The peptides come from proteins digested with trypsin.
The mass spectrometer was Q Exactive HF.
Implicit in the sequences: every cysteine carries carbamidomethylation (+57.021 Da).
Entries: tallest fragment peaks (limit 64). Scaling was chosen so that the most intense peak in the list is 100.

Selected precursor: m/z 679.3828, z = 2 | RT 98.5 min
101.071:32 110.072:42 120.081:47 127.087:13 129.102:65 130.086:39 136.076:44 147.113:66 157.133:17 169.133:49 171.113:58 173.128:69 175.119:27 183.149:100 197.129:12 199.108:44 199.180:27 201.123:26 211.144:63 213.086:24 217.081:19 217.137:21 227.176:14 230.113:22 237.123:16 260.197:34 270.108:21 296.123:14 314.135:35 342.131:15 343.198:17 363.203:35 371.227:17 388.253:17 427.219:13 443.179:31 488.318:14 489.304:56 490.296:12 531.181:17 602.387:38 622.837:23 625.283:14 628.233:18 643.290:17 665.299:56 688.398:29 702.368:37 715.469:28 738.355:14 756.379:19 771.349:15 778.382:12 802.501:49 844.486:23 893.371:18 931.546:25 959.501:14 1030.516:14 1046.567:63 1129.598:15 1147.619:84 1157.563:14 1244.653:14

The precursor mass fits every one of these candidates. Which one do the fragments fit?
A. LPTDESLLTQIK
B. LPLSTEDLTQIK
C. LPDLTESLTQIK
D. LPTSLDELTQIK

A, i.e. LPTDESLLTQIK. A count of matched b and y ions gives 15 for A, 10 for B, 10 for C and 11 for D.

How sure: very strong
Explained peaks: y1 at 147.113; y2 at 260.197; y3 at 388.253; y4 at 489.304; y5 at 602.387; y6 at 715.469; y7 at 802.501; y8 at 931.546; y9 at 1046.567; y10 at 1147.619; y11^2 at 622.837; b2 at 211.144; b4 at 427.219; b6 at 643.290; b7 at 756.379; y1-18 at 129.102; y1-17 at 130.086; y3-17 at 371.227; y10-18 at 1129.598; b6-18 at 625.283; a2 at 183.149; internal PT-28 at 171.113; internal SL-28 at 173.128; internal PT at 199.108; internal LL-28 at 199.180; internal SL at 201.123; internal TD at 217.081; internal LL at 227.176; internal TQ at 230.113; internal PTD-18 at 296.123; internal PTD at 314.135; internal LTQ at 343.198; internal PTDE at 443.179; immonium Q at 101.071